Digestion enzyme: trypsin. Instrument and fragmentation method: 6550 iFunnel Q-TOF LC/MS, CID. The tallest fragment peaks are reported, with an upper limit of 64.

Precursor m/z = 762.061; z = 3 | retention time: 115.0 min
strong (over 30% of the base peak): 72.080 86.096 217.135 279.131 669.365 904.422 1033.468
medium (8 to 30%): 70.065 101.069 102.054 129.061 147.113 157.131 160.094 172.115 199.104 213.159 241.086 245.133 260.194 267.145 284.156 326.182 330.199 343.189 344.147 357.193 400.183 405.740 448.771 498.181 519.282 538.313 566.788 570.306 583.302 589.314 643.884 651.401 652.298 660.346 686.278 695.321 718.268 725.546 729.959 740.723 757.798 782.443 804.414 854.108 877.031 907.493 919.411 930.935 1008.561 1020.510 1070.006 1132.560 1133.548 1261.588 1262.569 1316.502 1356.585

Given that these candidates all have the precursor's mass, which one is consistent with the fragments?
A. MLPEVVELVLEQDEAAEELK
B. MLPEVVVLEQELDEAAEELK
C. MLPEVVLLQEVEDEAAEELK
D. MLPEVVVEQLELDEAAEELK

C, namely MLPEVVLLQEVEDEAAEELK. Ion matches (b and y): 10 for A, 10 for B, 14 for C and 10 for D.

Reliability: very strong, 99%
Fragment assignments:
70.065 → imm(P)
72.080 → imm(V)
86.096 → imm(L/I)
101.069 → imm(Q)
102.054 → imm(E)
147.113 → y1
213.159 → int(VL)
217.135 → a2
245.133 → b2
260.194 → y2
344.147 → int(VED)
570.306 → b5
589.314 → y5
660.346 → y6
669.365 → b6
695.321 → y12++
782.443 → b7
904.422 → y8
907.493 → y16++
1020.510 → y18++
1033.468 → y9
1261.588 → y11